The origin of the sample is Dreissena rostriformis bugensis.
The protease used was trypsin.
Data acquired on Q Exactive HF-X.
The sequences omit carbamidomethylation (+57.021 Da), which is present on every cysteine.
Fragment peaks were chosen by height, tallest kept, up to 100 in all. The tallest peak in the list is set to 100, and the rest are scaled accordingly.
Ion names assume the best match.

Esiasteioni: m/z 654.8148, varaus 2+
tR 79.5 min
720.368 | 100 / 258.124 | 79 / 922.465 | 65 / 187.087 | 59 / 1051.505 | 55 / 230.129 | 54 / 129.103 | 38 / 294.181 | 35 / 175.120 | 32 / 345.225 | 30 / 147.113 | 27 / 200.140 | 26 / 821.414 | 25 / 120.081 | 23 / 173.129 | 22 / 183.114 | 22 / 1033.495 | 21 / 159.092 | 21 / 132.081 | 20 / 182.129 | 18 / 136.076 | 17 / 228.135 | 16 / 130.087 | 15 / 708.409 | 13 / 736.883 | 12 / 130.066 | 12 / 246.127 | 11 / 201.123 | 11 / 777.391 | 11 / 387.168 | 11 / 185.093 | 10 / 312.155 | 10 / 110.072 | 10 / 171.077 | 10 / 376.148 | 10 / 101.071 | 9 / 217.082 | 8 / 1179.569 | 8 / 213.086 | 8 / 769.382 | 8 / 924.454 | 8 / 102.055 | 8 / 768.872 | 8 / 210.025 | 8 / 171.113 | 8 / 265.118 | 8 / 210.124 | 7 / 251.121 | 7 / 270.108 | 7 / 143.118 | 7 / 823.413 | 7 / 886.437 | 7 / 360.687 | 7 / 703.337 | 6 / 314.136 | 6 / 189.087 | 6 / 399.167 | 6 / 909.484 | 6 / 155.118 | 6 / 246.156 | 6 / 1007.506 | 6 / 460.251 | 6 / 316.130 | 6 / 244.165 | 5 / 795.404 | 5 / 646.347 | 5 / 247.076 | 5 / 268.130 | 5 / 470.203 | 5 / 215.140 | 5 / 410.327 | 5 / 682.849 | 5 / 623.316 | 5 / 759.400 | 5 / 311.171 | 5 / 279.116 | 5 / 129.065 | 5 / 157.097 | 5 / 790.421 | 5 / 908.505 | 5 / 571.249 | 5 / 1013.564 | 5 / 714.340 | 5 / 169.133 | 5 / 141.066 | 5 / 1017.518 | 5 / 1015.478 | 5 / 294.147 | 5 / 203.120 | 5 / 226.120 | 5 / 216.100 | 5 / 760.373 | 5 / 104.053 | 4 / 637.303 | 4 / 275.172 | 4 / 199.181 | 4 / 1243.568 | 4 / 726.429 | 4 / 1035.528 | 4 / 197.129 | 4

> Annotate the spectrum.
ion	m/z
y1+	175.120
y2+	246.156
y3+	345.225
y4+	460.251
y5+	623.316
y6+	720.368
y6++	360.687
y7+	821.414
y8+	922.465
y9+	1051.505
b2+	258.124
b3+	387.168
y6-NH3+	703.337
y9-H2O+	1033.495
b4-H2O+	470.203
b5-H2O+	571.249
a2+	230.129
internal VA-CO	143.118
internal VA	171.113
internal WE	316.130
internal PYD	376.148
imm(E)	102.055
imm(Y)	136.076
imm(W)	159.092

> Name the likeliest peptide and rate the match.
AWETTPYDVAR
Chance of being right: 99%

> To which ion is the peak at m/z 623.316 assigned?
Peak m/z 623.316 -> y5+: the last 5 residues (YDVAR), charge 1+.

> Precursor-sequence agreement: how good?
The m/z calculates to 654.8146, so the error is +0.3 ppm.